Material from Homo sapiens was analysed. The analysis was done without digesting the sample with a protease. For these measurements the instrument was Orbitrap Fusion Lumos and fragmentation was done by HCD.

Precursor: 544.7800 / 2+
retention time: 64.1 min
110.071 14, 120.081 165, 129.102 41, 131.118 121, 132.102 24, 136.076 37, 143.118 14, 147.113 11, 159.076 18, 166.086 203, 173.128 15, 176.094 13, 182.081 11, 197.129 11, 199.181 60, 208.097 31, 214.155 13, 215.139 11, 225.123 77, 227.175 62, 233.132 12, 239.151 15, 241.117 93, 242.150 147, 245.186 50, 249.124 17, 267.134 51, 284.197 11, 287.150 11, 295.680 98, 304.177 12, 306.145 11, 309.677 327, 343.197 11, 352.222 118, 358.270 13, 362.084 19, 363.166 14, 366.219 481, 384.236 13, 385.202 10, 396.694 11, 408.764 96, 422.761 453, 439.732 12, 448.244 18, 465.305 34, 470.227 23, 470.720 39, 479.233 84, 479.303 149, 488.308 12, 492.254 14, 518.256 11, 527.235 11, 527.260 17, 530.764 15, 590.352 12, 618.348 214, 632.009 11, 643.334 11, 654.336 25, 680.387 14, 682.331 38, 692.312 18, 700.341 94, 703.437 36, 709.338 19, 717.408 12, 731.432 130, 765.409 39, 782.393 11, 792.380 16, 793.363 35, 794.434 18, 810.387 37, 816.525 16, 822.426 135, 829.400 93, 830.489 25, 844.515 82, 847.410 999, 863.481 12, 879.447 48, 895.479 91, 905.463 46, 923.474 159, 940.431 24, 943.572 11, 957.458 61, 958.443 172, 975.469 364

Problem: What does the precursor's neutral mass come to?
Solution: It comes to 1087.545 Da, via (m/z − 1.00728) × 2.

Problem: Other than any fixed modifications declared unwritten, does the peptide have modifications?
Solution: The answer is no.

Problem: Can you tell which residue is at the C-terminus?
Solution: F, that is, phenylalanine.

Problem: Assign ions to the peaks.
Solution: 166.086 = y1, 267.134 = y2, 700.341 = y6, 847.410 = y7, 975.469 = y8, 242.150 = b2, 765.409 = b6, 822.426 = b7, 923.474 = b8, 249.124 = y2-H2O, 306.145 = y3-H2O, 363.166 = y4-H2O, 682.331 = y6-H2O, 829.400 = y7-H2O, 957.458 = y8-H2O, 958.443 = y8-NH3, 479.233 = y8-H2O 2+, 225.123 = b2-NH3, 905.463 = b8-H2O, 214.155 = a2, 794.434 = a7, 895.479 = a8, 159.076 = int. GT, 304.177 = int. FR, 120.081 = imm F, 136.076 = imm Y

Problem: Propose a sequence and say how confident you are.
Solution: IQFRYGGTF (confidence 0.99)
Likely co-fragmented peptide: VRQPHILLL, 2+, precursor 544.85. Ions: 132.102 = y1, 245.186 = y2, 358.270 = y3, 384.236 = b3, 618.348 = b5, 731.432 = b6, 844.515 = b7